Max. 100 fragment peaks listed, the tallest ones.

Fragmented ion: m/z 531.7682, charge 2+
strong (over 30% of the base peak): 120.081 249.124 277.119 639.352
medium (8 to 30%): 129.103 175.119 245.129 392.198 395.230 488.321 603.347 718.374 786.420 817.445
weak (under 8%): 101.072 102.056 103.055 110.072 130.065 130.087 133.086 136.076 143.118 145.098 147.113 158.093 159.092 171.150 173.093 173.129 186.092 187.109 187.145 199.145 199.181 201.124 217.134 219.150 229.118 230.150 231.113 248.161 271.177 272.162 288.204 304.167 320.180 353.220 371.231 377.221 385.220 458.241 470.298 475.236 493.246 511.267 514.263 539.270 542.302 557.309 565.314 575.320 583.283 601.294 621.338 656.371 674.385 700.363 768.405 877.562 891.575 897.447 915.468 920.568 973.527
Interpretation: FEFPFFTK
Match confidence: 99%
Formula: C56H71N9O12
Calculated monoisotopic mass: 1061.5222 Da
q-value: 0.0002
Taxon: Trypanosoma brucei
Peak identities: 147.113 [y1+] | 248.161 [y2+] | 395.230 [y3+] | 542.302 [y4+] | 639.352 [y5+] | 320.180 [y5++] | 786.420 [y6+] | 915.468 [y7+] | 458.241 [y7++] | 277.119 [b2+] | 129.103 [y1-H2O+] | 130.087 [y1-NH3+] | 230.150 [y2-H2O+] | 377.221 [y3-H2O+] | 621.338 [y5-H2O+] | 768.405 [y6-H2O+] | 897.447 [y7-H2O+] | 249.124 [a2+] | 217.134 [internal FP-CO] | 245.129 [internal FP] | 392.198 [internal FPF] | 493.246 [internal PFFT] | 539.270 [internal FPFF] | 102.056 [Imm-E] | 120.081 [Imm-F]

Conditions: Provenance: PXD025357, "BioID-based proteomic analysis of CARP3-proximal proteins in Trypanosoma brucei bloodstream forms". The origin of the sample is Trypanosoma brucei. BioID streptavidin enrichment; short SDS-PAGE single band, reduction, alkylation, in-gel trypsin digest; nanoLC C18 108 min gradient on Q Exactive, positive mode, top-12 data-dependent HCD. Digestion: trypsin. Instrument: Q Exactive. These are deconvoluted peaks, so an ion of higher charge, the precursor included, can appear at its 1+ m/z.